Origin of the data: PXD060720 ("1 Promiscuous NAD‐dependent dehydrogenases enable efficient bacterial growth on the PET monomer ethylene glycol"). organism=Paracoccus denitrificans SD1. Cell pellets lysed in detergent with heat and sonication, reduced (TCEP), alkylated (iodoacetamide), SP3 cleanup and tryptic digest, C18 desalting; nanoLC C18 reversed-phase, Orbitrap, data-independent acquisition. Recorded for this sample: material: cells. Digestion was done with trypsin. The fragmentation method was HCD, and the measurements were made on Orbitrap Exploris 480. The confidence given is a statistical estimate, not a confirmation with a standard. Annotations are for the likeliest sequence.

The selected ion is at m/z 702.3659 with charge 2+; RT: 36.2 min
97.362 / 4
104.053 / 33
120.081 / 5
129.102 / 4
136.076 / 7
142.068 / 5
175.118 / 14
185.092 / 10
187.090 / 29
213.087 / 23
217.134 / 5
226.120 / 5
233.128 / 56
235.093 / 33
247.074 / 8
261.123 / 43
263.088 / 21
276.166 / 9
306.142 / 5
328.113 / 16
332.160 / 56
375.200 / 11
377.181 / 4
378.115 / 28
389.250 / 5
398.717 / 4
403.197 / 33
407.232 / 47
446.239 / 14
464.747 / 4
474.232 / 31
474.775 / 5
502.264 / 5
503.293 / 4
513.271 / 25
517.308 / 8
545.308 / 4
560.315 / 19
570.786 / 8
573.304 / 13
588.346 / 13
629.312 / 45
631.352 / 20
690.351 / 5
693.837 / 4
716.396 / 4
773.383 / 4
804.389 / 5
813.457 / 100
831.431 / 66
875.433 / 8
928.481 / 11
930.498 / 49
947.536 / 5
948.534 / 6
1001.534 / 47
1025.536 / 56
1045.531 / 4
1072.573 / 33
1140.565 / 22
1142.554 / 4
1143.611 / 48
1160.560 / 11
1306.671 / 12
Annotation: Imm-Y (136.076), y1 (175.118), a2 (233.128), b2 (261.123), internal YAA (306.142), b3 (332.160), a4 (375.200), internal YAAA (377.181), b4 (403.197), a5 (446.239), b5 (474.232), y5 (503.293), a6 (545.308), y6 (560.315), b6 (573.304), y7 (631.352), b8 (773.383), y9 (831.431), y10 (930.498), y11 (1001.534), y12 (1072.573), b13-H2O (1140.565), y13 (1143.611), y14 (1306.671)
Candidates, best first:
* PYAAAVEAAGGTVAR | 99%
Modified residues: none | Theoretical neutral mass: 1402.7205 Da | Precursor mass error: -2.3 ppm | Share of listed intensity explained: 49% | Organism: Paracoccus denitrificans | Measured neutral mass: 1402.717 Da | Order not shown by the fragments: E7-A8, G11-A14